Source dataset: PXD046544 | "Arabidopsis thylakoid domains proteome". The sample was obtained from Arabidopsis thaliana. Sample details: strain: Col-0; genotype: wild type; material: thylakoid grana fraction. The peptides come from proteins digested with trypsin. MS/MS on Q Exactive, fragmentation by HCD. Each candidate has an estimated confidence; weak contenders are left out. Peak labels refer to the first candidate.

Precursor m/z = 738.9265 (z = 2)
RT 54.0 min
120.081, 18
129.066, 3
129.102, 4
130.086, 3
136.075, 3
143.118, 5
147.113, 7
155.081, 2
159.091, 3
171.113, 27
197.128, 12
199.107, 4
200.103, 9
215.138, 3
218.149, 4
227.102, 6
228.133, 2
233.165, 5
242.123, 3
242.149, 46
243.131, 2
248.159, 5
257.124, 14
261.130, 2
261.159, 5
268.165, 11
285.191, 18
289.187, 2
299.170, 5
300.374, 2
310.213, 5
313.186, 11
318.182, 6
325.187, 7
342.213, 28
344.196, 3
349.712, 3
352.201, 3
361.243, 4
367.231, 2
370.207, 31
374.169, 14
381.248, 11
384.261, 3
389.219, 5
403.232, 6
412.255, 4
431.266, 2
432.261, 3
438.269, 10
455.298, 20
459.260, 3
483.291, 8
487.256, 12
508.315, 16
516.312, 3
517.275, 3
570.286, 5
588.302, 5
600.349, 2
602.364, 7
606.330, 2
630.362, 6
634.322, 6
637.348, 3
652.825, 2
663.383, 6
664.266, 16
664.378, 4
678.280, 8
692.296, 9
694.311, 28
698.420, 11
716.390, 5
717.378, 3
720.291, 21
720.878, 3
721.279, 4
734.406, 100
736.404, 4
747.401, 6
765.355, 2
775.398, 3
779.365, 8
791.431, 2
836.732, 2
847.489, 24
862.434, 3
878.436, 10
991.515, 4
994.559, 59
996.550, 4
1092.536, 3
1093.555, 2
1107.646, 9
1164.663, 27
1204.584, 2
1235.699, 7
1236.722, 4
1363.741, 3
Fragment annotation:
y1	147.113
y2	248.159
y3	361.243
y4	508.315
y5	637.348
y6	734.406
y7	847.489
y8	994.559
y9	1107.646
y10	1164.663
y11	1235.699
b2	171.113
b3	242.149
b4	313.186
b5	370.207
b6	483.291
b7	630.362
y1-H2O	129.102
y1-NH3	130.086
y6-H2O	716.390
y6-NH3	717.378
a2	143.118
a4	285.191
a5	342.213
a6	455.298
a7	602.364
internal-GA	129.066
internal-LT-H2O	197.128
internal-PE-CO	199.107
internal-GAA	200.103
internal-LT	215.138
internal-PE	227.102
internal-IF-CO	233.165
internal-GAAG	257.124
internal-IF	261.159
internal-GIF	318.182
internal-PEF	374.169
internal-AGIF	389.219
internal-GIFI	431.266
internal-FIPE	487.256
internal-PEFLT	588.302
imm(F)	120.081
Hits: {"LGAAGIFIPEFLTK": "99%"}
Modified residues: none; Chemical formula: C72H113N15O18; Bond coverage: 12 of 13; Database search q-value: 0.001; Observed mass: 1475.838 Da; Residues the ladder does not order: L1-G2